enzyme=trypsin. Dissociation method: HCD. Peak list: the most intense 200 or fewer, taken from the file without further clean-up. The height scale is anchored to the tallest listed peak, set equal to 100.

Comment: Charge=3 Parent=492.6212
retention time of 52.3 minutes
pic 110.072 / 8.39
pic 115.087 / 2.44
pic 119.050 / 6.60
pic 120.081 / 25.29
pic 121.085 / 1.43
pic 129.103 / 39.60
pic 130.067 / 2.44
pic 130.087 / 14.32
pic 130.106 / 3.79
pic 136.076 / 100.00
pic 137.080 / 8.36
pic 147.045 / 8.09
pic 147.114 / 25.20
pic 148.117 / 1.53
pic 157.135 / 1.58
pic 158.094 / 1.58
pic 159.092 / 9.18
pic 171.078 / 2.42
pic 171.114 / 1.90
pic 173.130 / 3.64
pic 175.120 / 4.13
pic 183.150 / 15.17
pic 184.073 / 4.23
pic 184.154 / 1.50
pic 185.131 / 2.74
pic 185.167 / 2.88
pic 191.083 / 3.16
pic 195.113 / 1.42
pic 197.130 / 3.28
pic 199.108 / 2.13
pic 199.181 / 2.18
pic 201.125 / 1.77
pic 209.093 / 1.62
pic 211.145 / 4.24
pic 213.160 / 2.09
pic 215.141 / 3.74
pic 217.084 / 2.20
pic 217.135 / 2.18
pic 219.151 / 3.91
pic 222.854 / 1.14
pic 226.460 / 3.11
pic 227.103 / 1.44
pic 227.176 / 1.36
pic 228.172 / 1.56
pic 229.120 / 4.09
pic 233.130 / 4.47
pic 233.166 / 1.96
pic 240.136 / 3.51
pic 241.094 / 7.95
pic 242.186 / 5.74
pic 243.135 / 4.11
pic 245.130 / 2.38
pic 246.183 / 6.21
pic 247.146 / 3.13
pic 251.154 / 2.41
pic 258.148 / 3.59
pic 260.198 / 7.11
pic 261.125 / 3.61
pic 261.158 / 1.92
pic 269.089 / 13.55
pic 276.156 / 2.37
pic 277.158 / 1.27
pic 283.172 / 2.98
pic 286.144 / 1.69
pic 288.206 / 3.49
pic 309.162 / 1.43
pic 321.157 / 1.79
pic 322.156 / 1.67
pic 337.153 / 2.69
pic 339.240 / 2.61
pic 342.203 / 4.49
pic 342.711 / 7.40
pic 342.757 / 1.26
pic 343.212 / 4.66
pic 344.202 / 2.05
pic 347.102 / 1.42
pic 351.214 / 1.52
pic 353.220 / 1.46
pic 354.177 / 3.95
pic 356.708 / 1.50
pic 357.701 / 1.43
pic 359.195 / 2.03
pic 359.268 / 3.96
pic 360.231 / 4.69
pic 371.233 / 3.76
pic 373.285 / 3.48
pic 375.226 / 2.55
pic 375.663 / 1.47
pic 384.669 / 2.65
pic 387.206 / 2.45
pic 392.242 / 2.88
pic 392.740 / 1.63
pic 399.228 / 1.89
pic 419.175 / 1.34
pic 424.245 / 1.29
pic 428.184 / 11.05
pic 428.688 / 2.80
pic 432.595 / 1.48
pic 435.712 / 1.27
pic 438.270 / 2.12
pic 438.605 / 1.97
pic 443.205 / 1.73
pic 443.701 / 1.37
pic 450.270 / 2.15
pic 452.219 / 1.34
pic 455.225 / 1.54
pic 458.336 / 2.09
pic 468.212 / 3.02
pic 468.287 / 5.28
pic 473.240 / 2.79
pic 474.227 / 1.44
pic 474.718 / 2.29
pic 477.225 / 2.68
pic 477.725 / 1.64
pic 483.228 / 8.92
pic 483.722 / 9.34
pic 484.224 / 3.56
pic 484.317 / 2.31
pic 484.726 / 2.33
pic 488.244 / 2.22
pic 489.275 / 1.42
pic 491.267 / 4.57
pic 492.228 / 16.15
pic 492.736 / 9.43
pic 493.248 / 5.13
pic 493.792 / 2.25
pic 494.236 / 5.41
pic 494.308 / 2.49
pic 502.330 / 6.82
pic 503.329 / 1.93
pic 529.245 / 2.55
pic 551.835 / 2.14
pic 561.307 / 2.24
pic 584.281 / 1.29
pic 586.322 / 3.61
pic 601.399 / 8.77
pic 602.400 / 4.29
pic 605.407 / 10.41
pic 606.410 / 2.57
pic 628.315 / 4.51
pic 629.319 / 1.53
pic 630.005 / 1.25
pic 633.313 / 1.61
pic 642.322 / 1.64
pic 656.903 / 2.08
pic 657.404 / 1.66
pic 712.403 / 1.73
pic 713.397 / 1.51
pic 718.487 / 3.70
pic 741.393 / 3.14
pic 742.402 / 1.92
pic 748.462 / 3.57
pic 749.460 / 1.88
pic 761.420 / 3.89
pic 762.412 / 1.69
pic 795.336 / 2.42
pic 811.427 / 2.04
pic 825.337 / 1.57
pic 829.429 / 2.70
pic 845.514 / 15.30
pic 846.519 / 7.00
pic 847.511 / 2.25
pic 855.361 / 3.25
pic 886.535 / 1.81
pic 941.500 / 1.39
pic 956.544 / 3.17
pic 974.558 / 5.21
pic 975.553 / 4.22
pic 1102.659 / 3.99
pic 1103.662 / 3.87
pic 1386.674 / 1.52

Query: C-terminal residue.
Lysine, K.

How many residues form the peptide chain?
Residues: 12.

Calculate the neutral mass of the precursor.
1474.842 Da, from (m/z − 1.00728) × 3.

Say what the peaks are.
147.11 y1 +K, 260.20 y2 +L, 373.29 y3 +L, 502.33 y4 +E, 601.40 y5 +V, 748.46 y6 +F, 845.51 y7 +P, 974.56 y8 +E, 1102.66 y9 +K, 551.84 y9^2+, 656.90 y11^2+ +PL, 438.27 y11^3+, 261.13 b2 +YP, 129.10 y1-H2O, 130.09 y1-NH3, 242.19 y2-H2O, 484.32 y4-H2O, 956.54 y8-H2O, 233.13 a2, 339.24 int PLK, 342.20 int VEL, 344.20 int PFV, 353.22 int LKE-H2O, 371.23 int LKE, 468.29 int PLKE, 473.24 int EPFV, 489.28 int FVEL, 712.40 int PLKEPF, 120.08 immonium F, 136.08 immonium Y, 121.09 immonium F isotope, 130.11 y1-H2O isotope, 137.08 immonium Y isotope, 148.12 y1 isotope, 438.61 y11^3+ isotope, 503.33 y4 isotope, 602.40 y5 isotope, 657.40 y11^2+ isotope, 749.46 y6 isotope, 846.52 y7 isotope, 975.55 y8 isotope, 1103.66 y9 isotope

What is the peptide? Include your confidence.
YPLKEPFVELLK
Assignment confidence: 99%
Apparently also in the isolation window: KHSEFISYPISLWVEK/4 at m/z 491.51, with 276.16 y2, 375.23 y3, 561.31 y4, 761.42 y6, 829.43 b7